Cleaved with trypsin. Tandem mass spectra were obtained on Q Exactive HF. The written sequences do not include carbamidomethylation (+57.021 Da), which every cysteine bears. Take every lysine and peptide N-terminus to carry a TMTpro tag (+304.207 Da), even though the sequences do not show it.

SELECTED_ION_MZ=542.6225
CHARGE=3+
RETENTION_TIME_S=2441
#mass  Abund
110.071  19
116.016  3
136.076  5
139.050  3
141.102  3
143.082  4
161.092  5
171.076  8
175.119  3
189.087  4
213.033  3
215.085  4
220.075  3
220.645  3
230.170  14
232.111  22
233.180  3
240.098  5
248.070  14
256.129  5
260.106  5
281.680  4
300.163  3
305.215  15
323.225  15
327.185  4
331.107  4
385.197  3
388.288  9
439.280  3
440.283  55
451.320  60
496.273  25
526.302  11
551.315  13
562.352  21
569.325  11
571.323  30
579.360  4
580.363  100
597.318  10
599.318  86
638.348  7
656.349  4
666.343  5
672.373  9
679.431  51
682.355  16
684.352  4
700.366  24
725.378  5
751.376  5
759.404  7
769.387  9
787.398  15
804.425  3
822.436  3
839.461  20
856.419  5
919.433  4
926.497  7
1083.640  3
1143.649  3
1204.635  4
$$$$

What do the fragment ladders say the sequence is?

From precursor m/z 542.6225 and charge 3+, the neutral mass comes to 1624.846 Da.

y ions in order from the C-terminus, measured from water plus a proton (19.018):
y1 451.320: +432.302 = K(+304.21)
y2 580.363: +129.043 = E
y3 679.431: +99.068 = V
y4 839.461: +160.030 = C(+57.02)
y5 926.497: +87.036 = S
What remains between the final y ion and the whole peptide (MH+)? 699.36 = an open gap

b ions: N-terminus first, starting mass one proton (1.007):
b2 599.318: +598.311 = a gap that fits F + M(+15.99), or M + Y, after taking off the terminal +304.21 (order open)
b3 700.366: +101.048 = T
b4 787.398: +87.032 = S

Reading, N- to C-terminus: (598.311 Da)TSCVEK (unresolved stretches are given as masses).

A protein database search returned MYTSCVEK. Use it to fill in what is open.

- [+304.2071]-MY: calculated 598.311, observed 598.311
Total: 1624.845 Da calculated, 1624.846 Da from the precursor.

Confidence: 0.99
Peak labels: 451.320 (y1), 580.363 (y2), 679.431 (y3), 839.461 (y4), 926.497 (y5), 599.318 (b2), 700.366 (b3), 787.398 (b4), 562.352 (y2-H2O), 281.680 (y2-H2O++), 822.436 (y4-NH3), 682.355 (b3-H2O), 769.387 (b4-H2O), 571.323 (a2), 672.373 (a3), 759.404 (a4), 161.092 (TS-CO internal), 171.076 (TS-H2O internal), 189.087 (TS internal), 220.075 (SC-CO internal), 232.111 (CV-CO internal), 248.070 (SC internal), 260.106 (CV internal), 136.076 (immonium Y), 305.215 (intact tag)